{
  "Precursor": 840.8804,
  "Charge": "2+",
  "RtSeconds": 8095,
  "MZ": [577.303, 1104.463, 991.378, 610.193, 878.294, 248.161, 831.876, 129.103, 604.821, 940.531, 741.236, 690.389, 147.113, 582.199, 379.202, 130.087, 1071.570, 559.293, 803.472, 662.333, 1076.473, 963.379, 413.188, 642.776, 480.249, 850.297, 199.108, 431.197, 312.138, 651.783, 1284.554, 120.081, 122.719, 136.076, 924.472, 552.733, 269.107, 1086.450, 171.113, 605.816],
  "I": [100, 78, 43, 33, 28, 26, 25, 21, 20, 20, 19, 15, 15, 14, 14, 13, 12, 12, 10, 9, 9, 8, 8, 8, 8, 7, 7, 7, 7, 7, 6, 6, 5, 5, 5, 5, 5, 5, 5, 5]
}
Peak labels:
y1 147.11
y2 248.16
y3 379.20
y4 480.25
y5 577.30
y6 690.39
y7 803.47
y8 940.53
y9 1071.57
y10++ 604.82
y11++ 662.33
b5 610.19
b6 741.24
b7 878.29
b8 991.38
b9 1104.46
b9++ 552.73
b11++ 651.78
y1-H2O 129.10
y1-NH3 130.09
y5-H2O 559.29
b9-H2O 1086.45
b11-H2O 1284.55
b11-H2O++ 642.78
a5 582.20
a7 850.30
a8 963.38
a9 1076.47
prec-H2O++ 831.88
int(PT-CO) 171.11
int(PT) 199.11
int(HM) 269.11
int(PTMT) 431.20
Possible sequences:
1. C(pyrocam)VDDHMHLIPTMTK [70%]
2. another sequence or form [30%]
Observed mass: 1679.746 Da

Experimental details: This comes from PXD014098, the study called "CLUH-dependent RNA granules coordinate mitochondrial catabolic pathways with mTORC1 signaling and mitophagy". The analysed material came from Mus musculus. The sample: material: primary hepatocytes; genotype: liver-specific Cluh knockout. The sample was digested using trypsin. Tandem mass spectra were obtained on Q Exactive by means of HCD fragmentation.